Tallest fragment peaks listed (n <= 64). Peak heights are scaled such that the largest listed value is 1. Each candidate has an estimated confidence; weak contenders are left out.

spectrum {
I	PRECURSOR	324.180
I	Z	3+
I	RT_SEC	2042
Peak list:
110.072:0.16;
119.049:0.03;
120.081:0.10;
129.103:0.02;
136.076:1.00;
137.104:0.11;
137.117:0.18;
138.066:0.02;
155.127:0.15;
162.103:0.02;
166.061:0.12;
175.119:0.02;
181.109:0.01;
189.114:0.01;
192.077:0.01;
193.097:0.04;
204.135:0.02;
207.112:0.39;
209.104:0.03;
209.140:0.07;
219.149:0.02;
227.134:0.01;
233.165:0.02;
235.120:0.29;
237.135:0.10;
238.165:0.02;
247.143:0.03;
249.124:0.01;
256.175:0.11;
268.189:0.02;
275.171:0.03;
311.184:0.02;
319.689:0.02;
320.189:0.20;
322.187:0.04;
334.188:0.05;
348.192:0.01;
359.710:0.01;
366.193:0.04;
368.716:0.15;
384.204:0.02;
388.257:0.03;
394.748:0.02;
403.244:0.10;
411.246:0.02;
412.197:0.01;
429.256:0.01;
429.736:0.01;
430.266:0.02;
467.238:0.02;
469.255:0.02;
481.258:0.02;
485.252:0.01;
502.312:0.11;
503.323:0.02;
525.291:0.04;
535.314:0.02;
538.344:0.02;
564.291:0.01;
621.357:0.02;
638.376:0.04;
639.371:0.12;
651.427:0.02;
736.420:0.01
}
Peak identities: {"155.127": "y1 +K(+8)", "256.175": "y2 +T", "403.244": "y3 +F", "502.312": "y4 +V", "639.371": "y5 +H", "320.189": "y5 2+", "736.420": "y6 +P", "368.716": "y6 2+", "137.117": "y1-H2O", "238.165": "y2-H2O", "621.357": "y5-H2O", "311.184": "y5-H2O 2+", "359.710": "y6-H2O 2+", "207.112": "a2", "209.140": "int. HV-CO", "219.149": "int. VF-CO", "235.120": "int. PH", "237.135": "int. HV", "247.143": "int. VF", "249.124": "int. FT", "334.188": "int. PHV", "348.192": "int. VFT", "384.204": "int. HVF", "481.258": "int. PHVF", "485.252": "int. HVFT", "110.072": "imm. H", "120.081": "imm. F", "136.076": "imm. Y"}
Likeliest peptide: AYPHVFTK(+8) [confident]
Monoisotopic mass: 969.5164 Da | Share of listed intensity explained: 78% | Bonds covered: 6 of 7 | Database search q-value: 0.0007 | Order taken from the database: A1-Y2

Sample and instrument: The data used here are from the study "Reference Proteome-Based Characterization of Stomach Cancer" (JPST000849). The sample analysed here came from Homo sapiens. Conditions of this sample: strain: SNU-1; material: cells; health: stomach cancer; fraction: fraction 7. The digestion used trypsin. Instrument and fragmentation method: Q Exactive, HCD.